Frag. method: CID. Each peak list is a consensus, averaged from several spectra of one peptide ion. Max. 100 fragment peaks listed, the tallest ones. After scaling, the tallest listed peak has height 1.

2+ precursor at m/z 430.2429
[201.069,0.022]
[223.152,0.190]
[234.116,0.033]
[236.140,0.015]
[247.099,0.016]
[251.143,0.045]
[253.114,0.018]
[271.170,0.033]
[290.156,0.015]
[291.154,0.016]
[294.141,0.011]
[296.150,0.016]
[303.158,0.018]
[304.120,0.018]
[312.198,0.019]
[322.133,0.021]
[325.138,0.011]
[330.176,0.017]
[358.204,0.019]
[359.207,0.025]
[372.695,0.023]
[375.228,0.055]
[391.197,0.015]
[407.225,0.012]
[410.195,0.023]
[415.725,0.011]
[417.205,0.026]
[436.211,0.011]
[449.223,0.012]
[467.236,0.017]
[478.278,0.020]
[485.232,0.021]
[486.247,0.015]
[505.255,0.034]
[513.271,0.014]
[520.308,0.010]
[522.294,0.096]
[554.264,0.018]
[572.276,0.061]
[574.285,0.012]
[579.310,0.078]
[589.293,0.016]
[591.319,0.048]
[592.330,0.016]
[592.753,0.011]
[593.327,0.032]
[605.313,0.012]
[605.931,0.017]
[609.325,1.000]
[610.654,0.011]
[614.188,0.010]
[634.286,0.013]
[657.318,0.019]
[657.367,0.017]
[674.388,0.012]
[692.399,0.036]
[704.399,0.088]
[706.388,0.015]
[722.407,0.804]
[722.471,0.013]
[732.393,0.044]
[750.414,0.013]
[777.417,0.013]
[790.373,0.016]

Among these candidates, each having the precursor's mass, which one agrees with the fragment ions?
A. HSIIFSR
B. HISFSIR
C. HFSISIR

B. b and y ions matched: 2 for A, 6 for B and 4 for C.

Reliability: 99%
Peak identities: 223.15 = a2, 251.14 = b2, 271.17 = y2-NH3, 304.12 = SFS-H2O internal, 322.13 = SFS internal, 358.20 = y3-NH3, 375.23 = y3, 467.24 = b4-H2O, 522.29 = y4, 554.26 = b5-H2O, 572.28 = b5, 591.32 = y5-H2O, 592.33 = y5-H2O isotope, 609.33 = y5, 704.40 = y6-H2O, 722.41 = y6